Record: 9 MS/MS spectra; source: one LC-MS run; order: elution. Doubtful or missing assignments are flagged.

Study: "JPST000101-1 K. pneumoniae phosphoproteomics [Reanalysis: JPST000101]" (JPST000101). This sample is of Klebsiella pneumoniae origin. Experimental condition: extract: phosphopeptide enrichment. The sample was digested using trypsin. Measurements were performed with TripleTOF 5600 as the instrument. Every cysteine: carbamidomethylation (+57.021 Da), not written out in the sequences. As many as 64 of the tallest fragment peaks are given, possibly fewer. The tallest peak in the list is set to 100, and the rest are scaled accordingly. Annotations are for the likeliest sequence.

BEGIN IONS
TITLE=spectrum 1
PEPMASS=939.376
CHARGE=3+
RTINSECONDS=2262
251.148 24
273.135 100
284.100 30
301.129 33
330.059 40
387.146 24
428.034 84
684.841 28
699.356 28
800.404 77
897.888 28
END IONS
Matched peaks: 273.135 -> a2 | 284.100 -> b2-NH3 | 301.129 -> b2 | 699.356 -> y6 | 800.404 -> y7
Leading candidate: NWSETSDS(+79.97)PEDSSDYHVTTSQHAR
ID confidence: unlikely, 20%
Close rivals: NWS(+79.97)ETSDSPEDSSDYHVTTSQHAR [unlikely, 10%]; NWSETS(+79.97)DSPEDSSDYHVTTSQHAR [unlikely, 5%]; NWSETSDSPEDSSDY(+79.97)HVTTSQHAR [unlikely, 5%]

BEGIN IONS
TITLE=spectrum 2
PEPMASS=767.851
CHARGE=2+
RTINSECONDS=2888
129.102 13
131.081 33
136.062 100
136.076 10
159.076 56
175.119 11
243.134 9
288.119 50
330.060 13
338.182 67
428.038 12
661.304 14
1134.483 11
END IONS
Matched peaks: 131.081 -> a2 | 136.076 -> Imm-Y | 159.076 -> b2 | 175.119 -> y1 | 243.134 -> int(EL) | 288.119 -> b3 | 338.182 -> y2 | 661.304 -> y5
Leading candidate: SAELLDNMAHDYR
ID confidence: confident, 99%
Mods: none
Chemical formula: C64H99N19O23S
Backbone bonds with an ion: 5 of 12
Residues whose order the peaks leave open: S1-A2, L4-M8, A9-D11

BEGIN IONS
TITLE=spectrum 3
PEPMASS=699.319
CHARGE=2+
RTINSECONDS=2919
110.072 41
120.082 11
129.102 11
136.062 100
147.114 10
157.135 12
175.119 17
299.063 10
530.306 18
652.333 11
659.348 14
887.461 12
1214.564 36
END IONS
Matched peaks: 175.119 -> y1 | 530.306 -> y4 | 659.348 -> y5 | 887.461 -> y7
Leading candidate: IS(+79.97)TEDLENLQR
ID confidence: possible, 55%
Close rivals: IST(+79.97)EDLENLQR [unlikely, 30%]

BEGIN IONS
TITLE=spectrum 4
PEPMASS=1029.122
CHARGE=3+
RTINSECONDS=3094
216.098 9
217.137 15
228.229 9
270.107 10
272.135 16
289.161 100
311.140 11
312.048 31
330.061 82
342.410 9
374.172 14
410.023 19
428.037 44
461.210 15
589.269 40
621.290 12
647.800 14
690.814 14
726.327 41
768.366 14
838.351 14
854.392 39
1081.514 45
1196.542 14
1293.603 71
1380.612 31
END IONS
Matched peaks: 216.098 -> int(NT) | 270.107 -> int(PDG) | 272.135 -> y2-NH3 | 289.161 -> y2 | 311.140 -> int(FY) | 461.210 -> y4 | 589.269 -> y5 | 690.814 -> y13++ | 726.327 -> y6 | 768.366 -> b7-H3PO4 | 854.392 -> y7 | 1081.514 -> y10 | 1196.542 -> y11 | 1293.603 -> y12 | 1380.612 -> y13
Leading candidate: VLSDS(+79.97)HFVFYNNTTSPDGAVQHQGDNR
ID confidence: possible, 45%
Close rivals: VLS(+79.97)DSHFVFYNNTTSPDGAVQHQGDNR [possible, 45%]

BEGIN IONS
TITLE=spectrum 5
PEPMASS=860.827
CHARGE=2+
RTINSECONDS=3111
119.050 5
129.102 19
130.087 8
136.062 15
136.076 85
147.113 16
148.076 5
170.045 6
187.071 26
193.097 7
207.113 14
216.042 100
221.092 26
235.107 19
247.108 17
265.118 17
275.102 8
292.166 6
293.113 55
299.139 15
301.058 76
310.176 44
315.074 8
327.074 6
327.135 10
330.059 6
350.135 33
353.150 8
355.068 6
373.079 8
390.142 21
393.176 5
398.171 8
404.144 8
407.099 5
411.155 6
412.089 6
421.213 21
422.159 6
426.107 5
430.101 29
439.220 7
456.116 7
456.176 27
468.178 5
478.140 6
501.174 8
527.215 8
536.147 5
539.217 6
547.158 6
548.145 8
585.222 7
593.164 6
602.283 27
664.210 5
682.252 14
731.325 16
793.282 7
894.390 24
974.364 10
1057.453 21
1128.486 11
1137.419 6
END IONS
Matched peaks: 129.102 -> y1-H2O | 130.087 -> y1-NH3 | 136.076 -> Imm-Y | 147.113 -> y1 | 187.071 -> int(GE) | 207.113 -> int(YA-CO) | 216.042 -> a1 | 235.107 -> int(YA) | 265.118 -> int(EY-CO) | 275.102 -> int(EY-H2O) | 292.166 -> y2-H2O | 293.113 -> int(EY) | 299.139 -> int(YY-CO) | 301.058 -> b2 | 310.176 -> y2 | 327.135 -> int(YY) | 350.135 -> int(GEY) | 398.171 -> int(YAY) | 404.144 -> int(EYE-H2O) | 412.089 -> b3-H2O | 421.213 -> y3-H2O | 422.159 -> int(EYE) | 430.101 -> b3 | 439.220 -> y3 | 456.176 -> int(YYE) | 527.215 -> int(EYAY) | 585.222 -> int(YEYE) | 593.164 -> b4 | 602.283 -> y4 | 731.325 -> y5 | 894.390 -> y6 | 1057.453 -> y7 | 1128.486 -> y8
Leading candidate: Y(+79.97)GEYAYYEYEYK
ID confidence: likely, 65%
Close rivals: YGEY(+79.97)AYYEYEYK [unlikely, 30%]

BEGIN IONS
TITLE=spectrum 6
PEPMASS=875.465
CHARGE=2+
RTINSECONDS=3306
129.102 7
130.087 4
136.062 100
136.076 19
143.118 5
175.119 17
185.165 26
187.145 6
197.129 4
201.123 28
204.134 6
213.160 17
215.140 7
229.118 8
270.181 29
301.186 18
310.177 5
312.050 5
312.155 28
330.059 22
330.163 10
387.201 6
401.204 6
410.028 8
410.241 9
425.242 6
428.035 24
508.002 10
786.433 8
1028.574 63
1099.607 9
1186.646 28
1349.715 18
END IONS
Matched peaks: 136.076 -> Imm-Y | 175.119 -> y1 | 185.165 -> a2 | 201.123 -> int(TV) | 213.160 -> b2 | 229.118 -> int(ID) | 270.181 -> b3 | 786.433 -> y7-NH3 | 1028.574 -> y10 | 1099.607 -> y11 | 1186.646 -> y12 | 1349.715 -> y13
Leading candidate: IVGMYSAPAGSTVLIDR
ID confidence: probable, 90%
Mods: none
Chemical formula: C77H128N20O24S
Backbone bonds with an ion: 7 of 16
Residues whose order the peaks leave open: I1-V2, P8-D16

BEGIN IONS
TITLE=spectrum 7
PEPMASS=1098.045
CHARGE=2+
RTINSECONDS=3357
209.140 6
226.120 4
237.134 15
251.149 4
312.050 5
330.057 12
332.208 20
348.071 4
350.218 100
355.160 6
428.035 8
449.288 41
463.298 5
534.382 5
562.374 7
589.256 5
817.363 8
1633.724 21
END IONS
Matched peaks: 209.140 -> int(HV-CO) | 226.120 -> int(PQ) | 237.134 -> int(HV) | 251.149 -> int(LH) | 332.208 -> b3-H2O | 350.218 -> b3 | 355.160 -> int(PQE) | 449.288 -> b4 | 562.374 -> b5 | 817.363 -> y13++ | 1633.724 -> y13
Leading candidate: VLHVIPQEY(+79.97)AIDYQEGIK
ID confidence: unlikely, 35%
Close rivals: VLHVIPQEYAIDY(+79.97)QEGIK [unlikely, 20%]

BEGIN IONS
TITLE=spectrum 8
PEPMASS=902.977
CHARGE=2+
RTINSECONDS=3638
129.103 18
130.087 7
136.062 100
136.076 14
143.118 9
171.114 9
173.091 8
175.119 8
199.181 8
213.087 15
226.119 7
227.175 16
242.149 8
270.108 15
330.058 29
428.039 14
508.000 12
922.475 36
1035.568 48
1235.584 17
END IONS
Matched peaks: 129.103 -> y1-H2O | 130.087 -> y1-NH3 | 136.076 -> Imm-Y | 922.475 -> y7 | 1035.568 -> y8
Leading candidate: KSFLYMLRNVDYQK
ID confidence: possible, 60%

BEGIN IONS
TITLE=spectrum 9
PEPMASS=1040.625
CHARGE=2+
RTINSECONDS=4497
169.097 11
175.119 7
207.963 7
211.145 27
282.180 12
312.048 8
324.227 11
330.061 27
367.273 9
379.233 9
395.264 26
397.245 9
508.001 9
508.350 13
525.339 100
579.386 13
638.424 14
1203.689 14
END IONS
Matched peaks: 169.097 -> b2 | 211.145 -> int(PL) | 282.180 -> b3 | 324.227 -> int(PLI) | 367.273 -> a4 | 379.233 -> int(PPLA) | 395.264 -> b4 | 508.350 -> b5 | 525.339 -> y5 | 579.386 -> b6 | 638.424 -> y6 | 1203.689 -> y11
Leading candidate: APLILALANPEPEILPPLAK
ID confidence: probable, 90%
Mods: none
Chemical formula: C99H166N22O26
Backbone bonds with an ion: 8 of 19
Residues whose order the peaks leave open: A1-P2, L7-N9, P10-I14, P16-K20